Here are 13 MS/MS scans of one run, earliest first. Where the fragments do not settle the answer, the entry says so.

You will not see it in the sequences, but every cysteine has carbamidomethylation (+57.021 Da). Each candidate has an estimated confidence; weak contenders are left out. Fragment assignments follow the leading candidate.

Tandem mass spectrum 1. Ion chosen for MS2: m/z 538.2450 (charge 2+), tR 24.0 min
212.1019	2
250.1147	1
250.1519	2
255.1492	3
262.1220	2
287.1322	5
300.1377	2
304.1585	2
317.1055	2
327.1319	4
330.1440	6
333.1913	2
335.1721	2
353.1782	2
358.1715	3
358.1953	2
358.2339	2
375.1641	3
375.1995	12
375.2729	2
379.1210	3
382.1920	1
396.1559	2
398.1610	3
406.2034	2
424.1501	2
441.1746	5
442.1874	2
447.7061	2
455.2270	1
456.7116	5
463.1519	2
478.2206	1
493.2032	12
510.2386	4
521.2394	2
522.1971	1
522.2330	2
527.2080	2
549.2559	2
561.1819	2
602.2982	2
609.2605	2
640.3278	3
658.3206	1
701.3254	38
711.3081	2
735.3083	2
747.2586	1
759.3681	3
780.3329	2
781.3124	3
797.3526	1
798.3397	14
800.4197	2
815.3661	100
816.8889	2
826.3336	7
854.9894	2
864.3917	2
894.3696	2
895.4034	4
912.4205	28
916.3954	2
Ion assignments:
304.16	y2
375.20	y3
701.33	y5
815.37	y6
912.42	y7
456.71	y7^2
375.16	b3
287.13	y2-17
358.17	y3-17
521.24	y4-17
797.35	y6-18
798.34	y6-17
895.40	y7-17
447.71	y7-18^2
212.10	internal-PN
327.13	internal-YY
441.17	internal-NYY
609.26	internal-PNYYA
Putative peptide: YPNYYAER
Chance of being right: 0.99
Alternatives: none
Chemical formula: C50H66N12O15
Error: -1.5 ppm
Bonds covered: 5 of 7
Neutral mass: 1074.475 Da
Stretches of unproven order: E7-R8

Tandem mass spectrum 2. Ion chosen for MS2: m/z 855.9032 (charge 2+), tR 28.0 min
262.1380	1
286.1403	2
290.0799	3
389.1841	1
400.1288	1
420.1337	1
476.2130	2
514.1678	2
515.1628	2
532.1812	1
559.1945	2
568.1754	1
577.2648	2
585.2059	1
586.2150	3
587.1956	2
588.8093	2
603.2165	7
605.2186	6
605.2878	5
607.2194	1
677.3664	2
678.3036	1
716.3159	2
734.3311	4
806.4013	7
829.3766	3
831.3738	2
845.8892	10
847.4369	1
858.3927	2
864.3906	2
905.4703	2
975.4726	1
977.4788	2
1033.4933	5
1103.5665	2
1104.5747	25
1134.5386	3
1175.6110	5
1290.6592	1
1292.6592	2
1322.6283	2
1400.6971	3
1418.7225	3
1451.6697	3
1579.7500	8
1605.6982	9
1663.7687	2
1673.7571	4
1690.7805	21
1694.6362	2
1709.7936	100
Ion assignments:
262.14	y2
605.29	y5
734.33	y6
1033.49	y8
1134.54	y9
1322.63	y11
1451.67	y12
1579.75	y13
389.18	b3
476.21	b4
577.26	b5
678.30	b6
864.39	b7
977.48	b8
716.32	y6-18
Putative peptide: MKESTTWLESQQDK
Chance of being right: 0.90
Alternatives: none
Chemical formula: C72H115N19O27S
Error: -0.7 ppm
Bonds covered: 10 of 13
Neutral mass: 1709.792 Da
Stretches of unproven order: S10-Q12, D13-K14

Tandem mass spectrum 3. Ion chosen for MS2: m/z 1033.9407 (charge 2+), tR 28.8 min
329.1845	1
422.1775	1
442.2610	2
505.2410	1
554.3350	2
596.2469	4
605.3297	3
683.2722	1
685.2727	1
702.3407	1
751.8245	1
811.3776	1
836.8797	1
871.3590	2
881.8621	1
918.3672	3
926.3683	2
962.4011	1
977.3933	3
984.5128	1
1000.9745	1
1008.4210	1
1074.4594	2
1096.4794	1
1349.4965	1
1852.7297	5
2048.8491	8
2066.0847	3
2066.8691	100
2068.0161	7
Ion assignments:
422.18	y3
596.25	y5
683.27	y6
871.36	y8
1852.73	y17
977.39	y18^2
329.18	b4
442.26	b5
605.33	b6
918.37	y17-17^2
702.34	b7-17
2066.87	precursor
Putative peptide: ITGGLYNCDTTSTSSSCSR
Chance of being right: 0.99
Alternatives: none
Chemical formula: C80H131N25O35S2
Error: -0.6 ppm
Bonds covered: 9 of 18
Neutral mass: 2065.867 Da
Stretches of unproven order: N7-T11, S12-T13, C17-R19

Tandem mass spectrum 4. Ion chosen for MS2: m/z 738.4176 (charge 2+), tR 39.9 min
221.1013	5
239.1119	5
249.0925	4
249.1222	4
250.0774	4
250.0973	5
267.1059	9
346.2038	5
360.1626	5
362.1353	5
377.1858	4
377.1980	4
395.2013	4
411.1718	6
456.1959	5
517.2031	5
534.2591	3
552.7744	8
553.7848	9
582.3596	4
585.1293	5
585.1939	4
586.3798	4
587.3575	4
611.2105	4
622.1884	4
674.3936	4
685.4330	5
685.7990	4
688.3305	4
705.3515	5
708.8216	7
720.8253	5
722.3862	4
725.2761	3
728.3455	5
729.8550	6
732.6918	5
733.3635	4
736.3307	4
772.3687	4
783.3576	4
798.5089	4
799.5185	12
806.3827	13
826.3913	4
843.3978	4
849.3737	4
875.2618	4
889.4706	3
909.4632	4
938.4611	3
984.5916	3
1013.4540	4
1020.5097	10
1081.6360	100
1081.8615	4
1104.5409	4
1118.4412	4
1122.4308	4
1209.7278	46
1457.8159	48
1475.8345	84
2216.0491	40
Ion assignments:
685.43	y6
798.51	y7
984.59	y9
1081.64	y10
1209.73	y11
267.11	b2
395.20	b3
377.20	b3-18
239.11	a2
1475.83	precursor
Putative peptide: EHKPADLVNVVVR
Chance of being right: 0.90
Alternatives: none
Chemical formula: C65H110N20O19
Error: -3.4 ppm
Bonds covered: 5 of 12
Neutral mass: 1474.821 Da
Stretches of unproven order: E1-H2, A5-D6, V8-R13

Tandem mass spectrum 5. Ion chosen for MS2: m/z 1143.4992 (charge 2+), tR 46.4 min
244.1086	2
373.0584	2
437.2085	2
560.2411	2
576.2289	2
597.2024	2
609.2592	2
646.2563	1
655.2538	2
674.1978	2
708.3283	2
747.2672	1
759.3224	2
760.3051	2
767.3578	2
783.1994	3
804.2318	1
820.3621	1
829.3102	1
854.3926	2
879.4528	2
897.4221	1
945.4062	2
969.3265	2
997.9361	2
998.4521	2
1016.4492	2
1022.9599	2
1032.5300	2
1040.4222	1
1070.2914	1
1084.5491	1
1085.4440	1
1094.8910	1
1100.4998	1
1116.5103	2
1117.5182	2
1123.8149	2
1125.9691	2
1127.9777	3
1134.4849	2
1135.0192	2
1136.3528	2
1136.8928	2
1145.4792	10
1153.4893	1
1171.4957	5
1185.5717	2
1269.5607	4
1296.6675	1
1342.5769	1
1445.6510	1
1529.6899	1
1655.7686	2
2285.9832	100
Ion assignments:
437.21	y3
609.26	y5
1171.50	y11
1655.77	y16
759.32	b6
945.41	b8
1016.45	b9
1153.49	y11-18
829.31	b7-17
998.45	b9-18
1134.48	precursor-18^2
Putative peptide: NQECVQSVAVSTGTSEGDFDR
Chance of being right: 0.90
Alternatives: none
Chemical formula: C91H144N28O39S
Error: -1.2 ppm
Bonds covered: 7 of 20
Neutral mass: 2284.984 Da
Stretches of unproven order: N1-V5, S7-V8, S11-E16, G17-D18, F19-R21

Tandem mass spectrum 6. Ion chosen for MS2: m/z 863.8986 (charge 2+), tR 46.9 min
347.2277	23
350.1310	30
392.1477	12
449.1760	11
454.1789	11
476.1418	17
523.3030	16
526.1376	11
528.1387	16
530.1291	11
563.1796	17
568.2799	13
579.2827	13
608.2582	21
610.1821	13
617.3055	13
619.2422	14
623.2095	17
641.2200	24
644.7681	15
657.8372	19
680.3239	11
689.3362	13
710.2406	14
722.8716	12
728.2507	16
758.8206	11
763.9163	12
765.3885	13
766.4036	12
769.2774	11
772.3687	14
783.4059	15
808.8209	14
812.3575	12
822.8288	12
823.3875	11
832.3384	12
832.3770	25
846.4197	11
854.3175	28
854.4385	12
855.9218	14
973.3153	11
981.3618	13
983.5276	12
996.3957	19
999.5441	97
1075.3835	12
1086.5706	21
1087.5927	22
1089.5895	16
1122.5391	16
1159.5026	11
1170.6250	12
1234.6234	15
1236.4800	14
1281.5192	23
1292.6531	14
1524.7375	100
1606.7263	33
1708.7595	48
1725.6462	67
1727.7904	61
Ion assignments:
347.23	y3
999.54	y9
1086.57	y10
617.31	y11^2
689.34	y13^2
1524.74	y14
350.13	b3
641.22	b6
728.25	b7
1281.52	b12
680.32	y13-18^2
623.21	b6-18
710.24	b7-18
Putative peptide: SDFSGM(+15.99)SPNNDLVLSK
Chance of being right: 0.90
Alternatives: none
Chemical formula: C72H115N19O28S
Error: -3.1 ppm
Bonds covered: 7 of 15
Neutral mass: 1725.783 Da
Stretches of unproven order: S1-D2, S4-G5, P8-L12, L14-K16

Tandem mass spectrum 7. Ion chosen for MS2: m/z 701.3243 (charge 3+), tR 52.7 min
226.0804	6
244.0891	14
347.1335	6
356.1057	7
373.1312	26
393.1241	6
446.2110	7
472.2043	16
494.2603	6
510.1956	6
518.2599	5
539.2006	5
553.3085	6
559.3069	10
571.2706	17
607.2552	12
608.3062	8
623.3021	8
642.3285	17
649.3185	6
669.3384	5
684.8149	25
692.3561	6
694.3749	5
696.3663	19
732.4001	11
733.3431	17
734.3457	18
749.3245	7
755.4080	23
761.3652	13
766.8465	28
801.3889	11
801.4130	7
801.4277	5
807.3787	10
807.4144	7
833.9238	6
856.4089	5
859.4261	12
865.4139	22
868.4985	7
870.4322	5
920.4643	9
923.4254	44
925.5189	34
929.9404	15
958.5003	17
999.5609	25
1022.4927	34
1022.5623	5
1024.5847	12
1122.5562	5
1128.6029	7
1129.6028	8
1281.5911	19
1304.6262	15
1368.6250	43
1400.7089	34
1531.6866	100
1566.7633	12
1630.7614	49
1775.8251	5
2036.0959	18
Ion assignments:
494.26	y4
623.30	y5
923.43	y7
1022.49	y8
1281.59	y10
1368.63	y11
684.81	y11^2
1531.69	y12
1630.76	y13
865.41	y14^2
929.94	y15^2
244.09	b2
373.13	b3
472.20	b4
571.27	b5
559.31	y5-64
696.37	y6-64
859.43	y7-64
958.50	y8-64
1304.63	y11-64
1566.76	y13-64
807.38	y13-17^2
856.41	y14-18^2
226.08	b2-18
356.11	b3-17
510.20	internal-VYSC
Putative peptide: NEEVVYSCVVYHESM(+15.99)IK
Chance of being right: 0.99
Alternatives: none
Chemical formula: C91H140N22O31S2
Error: +0.7 ppm
Bonds covered: 10 of 16
Neutral mass: 2100.951 Da
Stretches of unproven order: N1-E2, C8-V9, Y11-H12, S14-K17
Apparently also in the isolation window: RPLEGM(+15.99)TFQVGILSHSGVR, 3+, precursor 700.70. Ions: b5 553.31, y6 642.33, y7 755.41, b7 801.39, y8 868.50, y9 925.52, y10 1024.58

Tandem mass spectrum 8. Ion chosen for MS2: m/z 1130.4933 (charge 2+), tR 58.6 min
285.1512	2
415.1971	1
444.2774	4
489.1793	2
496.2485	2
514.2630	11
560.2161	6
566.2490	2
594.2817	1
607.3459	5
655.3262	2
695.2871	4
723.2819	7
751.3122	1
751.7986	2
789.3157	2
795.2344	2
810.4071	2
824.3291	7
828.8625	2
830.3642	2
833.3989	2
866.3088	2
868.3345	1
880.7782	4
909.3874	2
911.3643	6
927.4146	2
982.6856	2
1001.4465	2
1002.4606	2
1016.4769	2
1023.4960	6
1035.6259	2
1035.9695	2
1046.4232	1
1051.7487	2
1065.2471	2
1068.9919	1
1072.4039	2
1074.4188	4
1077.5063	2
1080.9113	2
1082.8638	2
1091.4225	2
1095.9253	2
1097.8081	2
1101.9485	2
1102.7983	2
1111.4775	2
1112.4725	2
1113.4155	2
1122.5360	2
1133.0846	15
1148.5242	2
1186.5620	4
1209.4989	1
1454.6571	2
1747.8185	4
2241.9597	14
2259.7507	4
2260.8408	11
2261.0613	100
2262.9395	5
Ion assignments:
444.28	y4
607.35	y5
1023.50	y9
1186.56	y10
1001.45	y17^2
489.18	b4
560.22	b5
723.28	b6
824.33	b7
911.36	b8
1074.42	b9
695.29	a6
1046.42	a9
Putative peptide: EEETAYTSYYTEADYPVTK
Chance of being right: 0.99
Alternatives: none
Chemical formula: C101H142N20O39
Error: -1.0 ppm
Bonds covered: 10 of 18
Neutral mass: 2258.972 Da
Stretches of unproven order: E3-T4, T11-D14, P16-K19
Apparently also in the isolation window: TQQGVPAQPSSFEAEAELDTR, 2+, precursor 1131.04. Ions: b5 514.26, b8 810.41, y7 833.40, y16 1747.82

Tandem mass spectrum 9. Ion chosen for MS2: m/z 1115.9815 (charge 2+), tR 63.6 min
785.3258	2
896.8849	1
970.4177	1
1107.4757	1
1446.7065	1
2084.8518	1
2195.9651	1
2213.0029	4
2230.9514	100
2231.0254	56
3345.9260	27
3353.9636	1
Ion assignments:
896.88	y15^2
970.42	y16^2
2084.85	b18
1107.48	precursor-17^2
2230.95	precursor
Putative peptide: SGFFGVHCETDQTVCMLDK
Chance of being right: 0.60
Alternatives: none
Neutral mass: 2229.948 Da

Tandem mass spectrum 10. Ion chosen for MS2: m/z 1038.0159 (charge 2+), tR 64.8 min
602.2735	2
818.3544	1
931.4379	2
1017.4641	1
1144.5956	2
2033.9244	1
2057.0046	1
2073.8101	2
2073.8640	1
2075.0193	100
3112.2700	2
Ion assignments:
1144.60	y10
602.27	b6
818.35	b8
931.44	b9
2075.02	precursor
Putative peptide: GKDETASEISALQEQLEAR
Chance of being right: 0.60
Alternatives: none
Neutral mass: 2074.017 Da

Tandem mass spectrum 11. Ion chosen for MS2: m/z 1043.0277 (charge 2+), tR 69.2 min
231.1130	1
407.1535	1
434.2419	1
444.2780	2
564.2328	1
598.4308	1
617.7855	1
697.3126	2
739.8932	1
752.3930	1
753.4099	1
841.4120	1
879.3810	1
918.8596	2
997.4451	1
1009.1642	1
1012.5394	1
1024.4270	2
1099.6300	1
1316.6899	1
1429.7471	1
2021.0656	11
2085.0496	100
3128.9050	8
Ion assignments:
598.43	y5
564.23	b5
1024.43	b9-18
2085.05	precursor
Putative peptide: SSEM(+15.99)IYSDLPSNFKPIIK
Chance of being right: 0.60
Alternatives: none
Neutral mass: 2084.041 Da

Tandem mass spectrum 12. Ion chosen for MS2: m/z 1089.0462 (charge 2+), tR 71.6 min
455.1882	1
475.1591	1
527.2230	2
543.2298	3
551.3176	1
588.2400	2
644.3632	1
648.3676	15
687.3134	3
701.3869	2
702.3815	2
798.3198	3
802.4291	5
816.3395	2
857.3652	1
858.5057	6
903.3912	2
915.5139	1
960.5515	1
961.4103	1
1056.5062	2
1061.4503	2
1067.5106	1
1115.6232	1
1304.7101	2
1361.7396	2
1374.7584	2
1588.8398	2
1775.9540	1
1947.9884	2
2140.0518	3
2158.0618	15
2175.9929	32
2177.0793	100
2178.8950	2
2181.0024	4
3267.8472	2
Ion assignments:
551.32	y4
648.37	y5
858.51	y7
1304.71	y11
1361.74	y12
1775.95	y17
816.34	b9
455.19	b5-18
2177.08	precursor
Putative peptide: ETGNAAGNTGPFTTPIPLQYK
Chance of being right: 0.90
Alternatives: none
Chemical formula: C97H149N25O32
Error: -1.0 ppm
Bonds covered: 6 of 20
Neutral mass: 2176.078 Da
Stretches of unproven order: E1-N4, A5-T9, P11-T14, P15-I16, L18-K21
Apparently also in the isolation window: GGCEAIVDTGTSLITGPTAEVK, 2+, precursor 1088.54. Ions: b5 475.16, b6 588.24, b7 687.31, y8 802.43, y9 915.51, b11 1061.45, y11 1115.62, y16 1588.84

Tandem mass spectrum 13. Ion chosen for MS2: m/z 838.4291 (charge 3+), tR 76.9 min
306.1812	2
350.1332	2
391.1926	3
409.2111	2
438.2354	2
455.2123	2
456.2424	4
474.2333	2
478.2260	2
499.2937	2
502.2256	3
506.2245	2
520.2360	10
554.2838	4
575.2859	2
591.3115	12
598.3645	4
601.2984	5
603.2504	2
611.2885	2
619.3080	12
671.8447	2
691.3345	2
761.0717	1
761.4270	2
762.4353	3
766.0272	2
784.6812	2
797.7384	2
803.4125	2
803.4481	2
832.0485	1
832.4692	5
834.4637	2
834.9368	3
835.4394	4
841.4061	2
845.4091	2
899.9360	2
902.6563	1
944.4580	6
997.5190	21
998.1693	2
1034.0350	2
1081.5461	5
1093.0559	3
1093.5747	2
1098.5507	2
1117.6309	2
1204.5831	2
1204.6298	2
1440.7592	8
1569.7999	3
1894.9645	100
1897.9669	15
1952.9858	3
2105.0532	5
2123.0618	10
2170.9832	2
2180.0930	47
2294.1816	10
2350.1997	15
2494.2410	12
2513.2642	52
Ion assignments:
499.29	y5
598.36	y6
761.43	y7
832.47	y8
1204.63	y12
1440.76	y14
1569.80	y15
834.94	y16^2
1894.96	y18
997.52	y19^2
2123.06	y20
2180.09	y21
2350.20	y23
391.19	b4
520.24	b5
619.31	b6
845.41	b8
841.41	b16^2
2105.05	y20-18
1081.55	y21-18^2
502.23	b5-18
601.30	b6-18
306.18	a3
591.31	a6
2513.26	precursor
455.21	internal-EVPE
554.28	internal-PEVEV
835.44	y16^2 M+1
Putative peptide: YGIGEVPEVEVHSGDLAYVGGLPR
Chance of being right: 0.99
Alternatives: none
Chemical formula: C113H173N29O36
Error: +2.3 ppm
Bonds covered: 13 of 23
Neutral mass: 2512.265 Da
Stretches of unproven order: G2-I3, P7-E8, V11-H12, S13-L16, G20-R24

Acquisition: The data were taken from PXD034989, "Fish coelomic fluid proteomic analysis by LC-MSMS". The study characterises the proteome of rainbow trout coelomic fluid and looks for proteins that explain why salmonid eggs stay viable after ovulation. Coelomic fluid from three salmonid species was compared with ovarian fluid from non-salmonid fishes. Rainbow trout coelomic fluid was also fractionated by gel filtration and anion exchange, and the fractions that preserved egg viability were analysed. Protein cleavage by trypsin. For these measurements the instrument was timsTOF Pro.